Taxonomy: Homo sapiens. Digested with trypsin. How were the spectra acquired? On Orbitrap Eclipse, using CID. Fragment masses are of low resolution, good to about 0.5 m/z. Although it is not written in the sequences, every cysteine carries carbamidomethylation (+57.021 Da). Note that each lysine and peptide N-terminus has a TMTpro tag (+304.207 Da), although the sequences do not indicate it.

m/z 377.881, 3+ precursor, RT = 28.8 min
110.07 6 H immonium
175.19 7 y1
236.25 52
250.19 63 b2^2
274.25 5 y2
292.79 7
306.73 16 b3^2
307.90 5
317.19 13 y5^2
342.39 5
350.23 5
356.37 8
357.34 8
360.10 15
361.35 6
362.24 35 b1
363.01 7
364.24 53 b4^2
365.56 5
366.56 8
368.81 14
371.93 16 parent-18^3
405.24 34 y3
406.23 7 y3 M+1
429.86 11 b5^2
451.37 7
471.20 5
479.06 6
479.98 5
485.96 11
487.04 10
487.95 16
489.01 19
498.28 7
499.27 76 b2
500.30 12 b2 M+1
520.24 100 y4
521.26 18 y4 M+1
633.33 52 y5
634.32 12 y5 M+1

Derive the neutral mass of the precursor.
1130.621 Da. Working: subtract the proton mass 1.00728 from the m/z, then multiply by 3.

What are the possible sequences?
GHLDMVR
Certainty: 0.99
Next best: none found